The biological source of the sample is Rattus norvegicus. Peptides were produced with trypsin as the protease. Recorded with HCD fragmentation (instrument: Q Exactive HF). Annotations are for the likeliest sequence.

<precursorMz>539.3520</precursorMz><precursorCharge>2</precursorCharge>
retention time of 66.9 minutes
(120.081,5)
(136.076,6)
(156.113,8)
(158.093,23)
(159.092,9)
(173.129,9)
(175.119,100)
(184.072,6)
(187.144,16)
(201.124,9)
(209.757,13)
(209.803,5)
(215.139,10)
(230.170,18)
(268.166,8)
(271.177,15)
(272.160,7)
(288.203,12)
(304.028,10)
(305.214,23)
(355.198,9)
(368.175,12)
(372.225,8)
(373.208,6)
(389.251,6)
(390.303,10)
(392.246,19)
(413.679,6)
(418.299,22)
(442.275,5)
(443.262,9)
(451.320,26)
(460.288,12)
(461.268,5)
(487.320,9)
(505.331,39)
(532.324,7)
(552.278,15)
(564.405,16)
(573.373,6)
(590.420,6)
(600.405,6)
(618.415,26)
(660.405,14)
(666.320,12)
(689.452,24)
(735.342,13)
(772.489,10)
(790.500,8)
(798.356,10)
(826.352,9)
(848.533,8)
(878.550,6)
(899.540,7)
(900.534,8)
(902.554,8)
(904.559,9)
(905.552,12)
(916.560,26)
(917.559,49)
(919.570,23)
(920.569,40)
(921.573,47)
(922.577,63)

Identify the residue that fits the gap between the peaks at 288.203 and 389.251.
Observed 101.048, residue mass 101.048, matched to threonine (T).

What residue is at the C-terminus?
R, arginine.

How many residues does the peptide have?
It has 7 residues.

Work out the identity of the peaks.
175.119 y1 +R, 288.203 y2 +L, 389.251 y3 +T, 460.288 y4 +A, 573.373 y5 +I, 660.405 y6 +S, 418.299 b1 +(+304.21)-L, 505.331 b2 +S, 618.415 b3 +I, 689.452 b4 +A, 790.500 b5 +T, 158.093 y1-NH3, 271.177 y2-NH3, 372.225 y3-NH3, 442.275 y4-H2O, 443.262 y4-NH3, 487.320 b2-H2O, 600.405 b3-H2O, 772.489 b5-H2O, 390.303 a1, 590.420 a3, 272.160 internal-SIA, 373.208 internal-SIAT, 305.214 cleaved tag

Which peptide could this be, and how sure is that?
(+304.21)-LSIATLR
Confidence: secure

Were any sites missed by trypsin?
None were missed.

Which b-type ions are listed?
b1, b2, b3, b4 and b5.

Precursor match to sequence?
Theoretical m/z = 539.3512, thus error = +1.5 ppm.

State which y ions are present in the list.
y1, y2, y3, y4, y5 and y6.